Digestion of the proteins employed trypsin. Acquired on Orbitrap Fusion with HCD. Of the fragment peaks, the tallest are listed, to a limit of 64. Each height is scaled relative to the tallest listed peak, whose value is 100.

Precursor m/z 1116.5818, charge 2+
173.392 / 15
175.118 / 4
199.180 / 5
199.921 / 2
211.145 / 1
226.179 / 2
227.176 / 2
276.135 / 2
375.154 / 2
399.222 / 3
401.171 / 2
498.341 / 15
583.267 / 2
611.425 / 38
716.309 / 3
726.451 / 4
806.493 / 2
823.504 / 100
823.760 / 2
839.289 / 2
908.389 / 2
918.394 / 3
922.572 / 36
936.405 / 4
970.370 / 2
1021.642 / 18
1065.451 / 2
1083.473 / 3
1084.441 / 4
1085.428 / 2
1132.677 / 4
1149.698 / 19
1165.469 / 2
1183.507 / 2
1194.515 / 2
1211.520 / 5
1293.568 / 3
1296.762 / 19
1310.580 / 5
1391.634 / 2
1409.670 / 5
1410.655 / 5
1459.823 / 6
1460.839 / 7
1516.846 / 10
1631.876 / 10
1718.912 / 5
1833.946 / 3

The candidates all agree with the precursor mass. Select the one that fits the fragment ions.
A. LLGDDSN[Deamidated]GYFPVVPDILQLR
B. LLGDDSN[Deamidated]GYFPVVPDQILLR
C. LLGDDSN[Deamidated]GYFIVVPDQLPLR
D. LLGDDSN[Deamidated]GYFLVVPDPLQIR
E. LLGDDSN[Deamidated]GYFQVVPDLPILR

LLGDDSN[Deamidated]GYFQVVPDLPILR, listed as E.

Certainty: 0.99
Peaks accounted for:
175.118	y1
199.180	a2
211.145	internal LP
227.176	b2
276.135	internal FQ
399.222	b4
498.341	y4
583.267	b6-18
611.425	y5
716.309	b7
726.451	y6
823.504	y7
918.394	b9-18
922.572	y8
936.405	b9
1021.642	y9
1065.451	b10-18
1083.473	b10
1132.677	y10-17
1149.698	y10
1211.520	b11
1293.568	b12-17
1296.762	y11
1310.580	b12
1391.634	b13-18
1409.670	b13
1459.823	y12
1460.839	y12 isotope
1516.846	y13
1631.876	y14
1718.912	y15
1833.946	y16